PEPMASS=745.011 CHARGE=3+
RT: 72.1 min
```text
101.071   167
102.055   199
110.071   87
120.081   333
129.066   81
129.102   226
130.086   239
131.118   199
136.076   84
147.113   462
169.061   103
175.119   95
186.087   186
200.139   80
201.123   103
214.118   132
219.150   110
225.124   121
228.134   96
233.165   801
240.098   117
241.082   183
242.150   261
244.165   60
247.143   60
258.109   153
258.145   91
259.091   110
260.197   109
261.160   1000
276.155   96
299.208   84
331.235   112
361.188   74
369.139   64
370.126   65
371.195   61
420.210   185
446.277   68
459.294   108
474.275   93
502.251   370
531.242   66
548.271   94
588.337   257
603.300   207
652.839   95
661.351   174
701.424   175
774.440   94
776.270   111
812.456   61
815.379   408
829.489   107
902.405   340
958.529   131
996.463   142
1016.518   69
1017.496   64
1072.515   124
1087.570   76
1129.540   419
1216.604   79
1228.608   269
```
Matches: {"GQGSSEDDLQEEEQIEQAIK": "99%"}
Modifications: none | Chemical formula: C90H145N25O41 | Theoretical neutral mass: 2232.0030 Da | Bond coverage: 12 of 19 | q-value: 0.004 | Observed mass: 2232.011 Da | Peptide ends: one end was not made by the enzyme | Order taken from the database: G1-Q2, G3-D8, L9-Q10
What each peak is: 101.071 [imm. Q], 102.055 [imm. E], 129.102 [y1-H2O+], 130.086 [y1-NH3+], 147.113 [y1+], 169.061 [b2-NH3+], 186.087 [b2+], 260.197 [y2+], 331.235 [y3+], 371.195 [internal LQE], 459.294 [y4+], 588.337 [y5+], 701.424 [y6+], 776.270 [b8+], 812.456 [y7-NH3+], 829.489 [y7+], 958.529 [y8+], 1087.570 [y9+], 1216.604 [y10+]

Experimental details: Species listed for the study: Homo sapiens and Mus musculus. Peptides were produced with trypsin as the protease. Instrument = Q Exactive; fragmentation = HCD.